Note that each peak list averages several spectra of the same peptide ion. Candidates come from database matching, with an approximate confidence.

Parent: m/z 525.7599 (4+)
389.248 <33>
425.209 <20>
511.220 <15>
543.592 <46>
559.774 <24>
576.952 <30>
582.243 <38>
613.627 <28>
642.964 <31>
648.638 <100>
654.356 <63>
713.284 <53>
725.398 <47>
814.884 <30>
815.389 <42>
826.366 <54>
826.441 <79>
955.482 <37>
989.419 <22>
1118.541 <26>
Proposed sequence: GVSEVHEMLYETAQHLTR
How sure: highly likely
Elemental formula: C90H142N26O30S; Monoisotopic mass: 2099.0106 Da; Explained intensity: 66%; Cleavages seen: 8 of 17; Order not shown by the fragments: G1-V2, S3-V5, H6-L9, Q14-H15, L16-R18
Fragment annotation: 389.248 = y3; 654.356 = y5; 725.398 = y6; 826.441 = y7; 955.482 = y8; 1118.541 = y9; 559.774 = y9^2; 814.884 = y13^2; 543.592 = y13^3; 648.638 = y16^3; 511.220 = internal HEML; 815.389 = y13^2+i

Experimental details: Sample organism: Zea mays. Fragmentation by CID.